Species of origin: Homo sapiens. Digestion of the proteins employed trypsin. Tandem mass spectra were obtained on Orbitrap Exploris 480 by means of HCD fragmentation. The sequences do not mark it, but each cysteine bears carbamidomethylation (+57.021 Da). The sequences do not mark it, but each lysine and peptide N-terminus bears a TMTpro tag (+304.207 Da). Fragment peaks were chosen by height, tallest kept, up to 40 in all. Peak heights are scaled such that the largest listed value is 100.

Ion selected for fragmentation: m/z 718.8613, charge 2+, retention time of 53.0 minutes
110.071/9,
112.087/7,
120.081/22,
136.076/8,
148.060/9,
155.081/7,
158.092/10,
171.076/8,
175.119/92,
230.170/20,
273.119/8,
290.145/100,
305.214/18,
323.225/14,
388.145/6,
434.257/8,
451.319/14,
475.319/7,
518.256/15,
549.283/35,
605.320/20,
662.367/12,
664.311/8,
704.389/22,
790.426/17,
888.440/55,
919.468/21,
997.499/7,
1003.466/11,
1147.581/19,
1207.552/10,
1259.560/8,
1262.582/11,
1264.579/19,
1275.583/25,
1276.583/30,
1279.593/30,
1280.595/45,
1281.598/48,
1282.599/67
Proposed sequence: EDLQELN[Deamidated]DR
Posterior probability: 99%
Other possibilities: n/a
PTMs: deamidation on N7
Chemical formula: C53[13C]7H98N14[15N]2O24
Calculated mass: 1435.7115 Da
Precursor error: -2.4 ppm
Bond coverage: 7 of 8
Source protein: Prelamin-A/C (LMNA, P02545)
Position in protein: 33-41
Species: Homo sapiens
Measured neutral mass: 1435.708 Da
Peak annotations:
112.087	immonium R-NH3
158.092	y1-NH3
175.119	y1
273.119	y2-NH3
290.145	y2
305.214	tag ion
388.145	y3-NH3
434.257	b1
518.256	y4
549.283	b2
662.367	b3
790.426	b4
888.440	y7
919.468	b5
1003.466	y8
1147.581	b7